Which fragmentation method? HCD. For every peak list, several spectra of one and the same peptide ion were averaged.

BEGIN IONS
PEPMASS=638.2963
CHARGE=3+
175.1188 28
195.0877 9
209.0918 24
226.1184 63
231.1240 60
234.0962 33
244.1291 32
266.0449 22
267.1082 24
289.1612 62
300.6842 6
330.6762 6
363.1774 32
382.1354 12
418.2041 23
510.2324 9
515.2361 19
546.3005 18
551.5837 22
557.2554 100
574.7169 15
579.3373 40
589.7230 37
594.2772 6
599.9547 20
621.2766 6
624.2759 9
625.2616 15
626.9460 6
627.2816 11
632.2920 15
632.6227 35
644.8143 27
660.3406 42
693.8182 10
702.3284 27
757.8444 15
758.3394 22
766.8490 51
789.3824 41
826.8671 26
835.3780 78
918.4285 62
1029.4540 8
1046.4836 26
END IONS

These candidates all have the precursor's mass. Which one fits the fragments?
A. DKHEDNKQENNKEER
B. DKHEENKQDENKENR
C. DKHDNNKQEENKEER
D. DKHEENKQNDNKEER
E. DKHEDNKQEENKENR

E

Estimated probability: 0.99
Assigned peaks:
175.1188: y1
289.1612: y2
418.2041: y3
546.3005: y4
660.3406: y5
330.6762: y5^2+
789.3824: y6
918.4285: y7
1046.4836: y8
644.8143: y10^2+
702.3284: y11^2+
766.8490: y12^2+
835.3780: y13^2+
557.2554: y13^3+
599.9547: y14^3+
244.1291: b2
510.2324: b4
625.2616: b5
1029.4540: y8-NH3
515.2361: y8-NH3^2+
693.8182: y11-NH3^2+
757.8444: y12-H2O^2+
758.3394: y12-NH3^2+
826.8671: y13-NH3^2+
226.1184: b2-H2O
363.1774: b3-H2O
632.2920: p-H2O^3+
632.6227: p-NH3^3+
267.1082: HE internal
382.1354: HED internal